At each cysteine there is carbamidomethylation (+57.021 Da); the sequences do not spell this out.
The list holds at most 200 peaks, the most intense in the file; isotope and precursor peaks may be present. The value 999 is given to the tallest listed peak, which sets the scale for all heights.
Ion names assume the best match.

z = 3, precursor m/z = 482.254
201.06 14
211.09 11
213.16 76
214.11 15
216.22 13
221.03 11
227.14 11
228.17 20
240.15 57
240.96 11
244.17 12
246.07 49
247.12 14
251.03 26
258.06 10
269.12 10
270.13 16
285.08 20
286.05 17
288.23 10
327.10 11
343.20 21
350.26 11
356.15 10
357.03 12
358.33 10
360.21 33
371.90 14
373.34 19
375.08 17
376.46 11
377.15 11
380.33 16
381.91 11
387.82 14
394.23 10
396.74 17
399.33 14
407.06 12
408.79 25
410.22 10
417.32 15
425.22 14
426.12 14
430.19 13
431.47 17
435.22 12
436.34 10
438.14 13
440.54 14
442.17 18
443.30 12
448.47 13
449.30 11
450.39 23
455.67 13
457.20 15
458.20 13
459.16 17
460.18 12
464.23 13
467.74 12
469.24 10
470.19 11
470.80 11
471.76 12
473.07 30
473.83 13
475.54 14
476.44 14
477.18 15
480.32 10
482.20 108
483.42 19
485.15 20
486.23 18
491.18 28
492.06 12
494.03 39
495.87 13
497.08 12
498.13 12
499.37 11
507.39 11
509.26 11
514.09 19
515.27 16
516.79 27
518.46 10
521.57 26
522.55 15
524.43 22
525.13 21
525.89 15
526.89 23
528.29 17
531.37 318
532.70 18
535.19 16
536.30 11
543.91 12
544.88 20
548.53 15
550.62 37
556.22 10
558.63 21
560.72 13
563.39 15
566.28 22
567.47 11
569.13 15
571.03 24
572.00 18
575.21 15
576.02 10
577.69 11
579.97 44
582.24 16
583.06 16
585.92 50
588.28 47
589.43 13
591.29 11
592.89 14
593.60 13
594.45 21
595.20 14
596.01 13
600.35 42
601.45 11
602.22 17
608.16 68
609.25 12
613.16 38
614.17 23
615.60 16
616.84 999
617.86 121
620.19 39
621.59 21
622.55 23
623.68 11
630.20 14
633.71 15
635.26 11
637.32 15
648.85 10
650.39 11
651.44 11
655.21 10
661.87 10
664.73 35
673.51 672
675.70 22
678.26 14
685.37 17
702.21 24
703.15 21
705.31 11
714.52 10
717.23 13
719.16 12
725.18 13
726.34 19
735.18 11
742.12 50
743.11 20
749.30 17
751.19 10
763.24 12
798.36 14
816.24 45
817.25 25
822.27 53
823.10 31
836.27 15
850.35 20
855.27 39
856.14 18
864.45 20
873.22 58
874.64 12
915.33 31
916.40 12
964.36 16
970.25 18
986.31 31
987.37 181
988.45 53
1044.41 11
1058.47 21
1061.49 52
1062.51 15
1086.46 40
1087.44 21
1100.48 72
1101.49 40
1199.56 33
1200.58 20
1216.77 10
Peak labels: no assignments
Match: no confident match
Precursor neutral mass: 1443.740 Da

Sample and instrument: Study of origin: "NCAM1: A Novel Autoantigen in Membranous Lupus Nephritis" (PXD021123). Organism: Homo sapiens. Digested with trypsin. Fragmentation: HCD; instrument: Orbitrap Fusion Lumos. Fragments were measured at unit resolution, so match them within 0.5 m/z.